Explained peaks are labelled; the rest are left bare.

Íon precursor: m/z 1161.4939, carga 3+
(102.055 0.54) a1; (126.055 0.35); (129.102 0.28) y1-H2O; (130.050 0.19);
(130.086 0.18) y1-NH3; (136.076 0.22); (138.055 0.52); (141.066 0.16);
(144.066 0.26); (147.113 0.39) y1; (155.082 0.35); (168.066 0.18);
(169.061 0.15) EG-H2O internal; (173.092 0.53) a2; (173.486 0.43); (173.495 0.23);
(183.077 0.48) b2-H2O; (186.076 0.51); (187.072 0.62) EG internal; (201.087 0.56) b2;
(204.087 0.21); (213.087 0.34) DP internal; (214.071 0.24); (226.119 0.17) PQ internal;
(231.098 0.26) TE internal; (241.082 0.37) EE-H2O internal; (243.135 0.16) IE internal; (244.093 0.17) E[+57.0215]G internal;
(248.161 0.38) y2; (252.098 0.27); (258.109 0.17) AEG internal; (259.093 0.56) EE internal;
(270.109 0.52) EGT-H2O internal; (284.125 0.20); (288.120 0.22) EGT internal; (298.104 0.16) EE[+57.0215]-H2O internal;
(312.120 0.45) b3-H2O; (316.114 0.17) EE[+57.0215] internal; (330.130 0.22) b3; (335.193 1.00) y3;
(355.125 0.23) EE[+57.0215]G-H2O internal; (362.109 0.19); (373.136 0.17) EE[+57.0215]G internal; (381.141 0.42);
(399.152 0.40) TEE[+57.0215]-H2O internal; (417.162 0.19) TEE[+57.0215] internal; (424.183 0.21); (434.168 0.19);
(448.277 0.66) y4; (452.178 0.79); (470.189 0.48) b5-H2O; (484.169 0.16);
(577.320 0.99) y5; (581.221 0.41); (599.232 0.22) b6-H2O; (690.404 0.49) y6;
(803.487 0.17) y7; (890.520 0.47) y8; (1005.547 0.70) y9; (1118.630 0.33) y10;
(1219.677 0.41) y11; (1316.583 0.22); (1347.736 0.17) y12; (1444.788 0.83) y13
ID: EAEGTEE[+57.0215]GGEEEDDEEMDPQTIDSLIELSTK
Posterior probability: 0.05
Alternative assignments: EAEGTEEGGE[+57.0215]EEDDEEMDPQTIDSLIELSTK (0.05); EAEGTEEGGEE[+57.0215]EDDEEMDPQTIDSLIELSTK (0.05); EAEGTEEGGEEE[+57.0215]DDEEMDPQTIDSLIELSTK (0.05); other (0.80)
Same sequence; the site is what is uncertain.
Measured neutral mass: 3481.460 Da

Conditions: The sample material stems from Homo sapiens. The study maps GalNAc-type O-glycosylation and glycosaminoglycan (GAG) attachment sites on neuronal proteins. These runs analyse GAG-glycopeptides from the secretome of wild-type SH-SY5Y neuroblastoma cells, used to identify GAG attachment sites, for example on Chromogranin A. Protein digestion was performed with trypsin. Instrument: Orbitrap Fusion, HCD.